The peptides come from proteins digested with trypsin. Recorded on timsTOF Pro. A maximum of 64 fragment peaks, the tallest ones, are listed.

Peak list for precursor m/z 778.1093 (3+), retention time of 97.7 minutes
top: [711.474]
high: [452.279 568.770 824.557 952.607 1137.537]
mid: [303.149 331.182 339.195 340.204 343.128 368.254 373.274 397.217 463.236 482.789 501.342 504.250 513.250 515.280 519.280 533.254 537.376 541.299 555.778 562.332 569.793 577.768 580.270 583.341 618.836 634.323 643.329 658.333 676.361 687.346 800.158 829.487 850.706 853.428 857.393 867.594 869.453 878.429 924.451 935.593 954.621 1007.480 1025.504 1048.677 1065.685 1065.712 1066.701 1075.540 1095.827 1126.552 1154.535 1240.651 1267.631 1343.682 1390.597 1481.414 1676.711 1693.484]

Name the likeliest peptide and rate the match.
GSIRYEFATEILQIPIQLLK
Conf.: 99%

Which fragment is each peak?
y(3)+ 373.274
b(4)-NH3+ 397.217
y(4)+ 501.342
b(9)-H2O++ 504.250
b(9)++ 513.250
b(10)-H2O++ 568.770
b(10)++ 577.768
b(11)++ 634.323
y(6)+ 711.474
y(7)+ 824.557
b(7)+ 853.428
b(8)+ 924.451
y(8)-NH3+ 935.593
y(8)+ 952.607
b(9)-H2O+ 1007.480
b(9)+ 1025.504
y(9)-NH3+ 1048.677
y(9)+ 1065.712
a(10)+ 1126.552
b(10)-NH3+ 1137.537
b(10)+ 1154.535
b(11)+ 1267.631

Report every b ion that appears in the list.
b7, b8, b9, b10 and b11.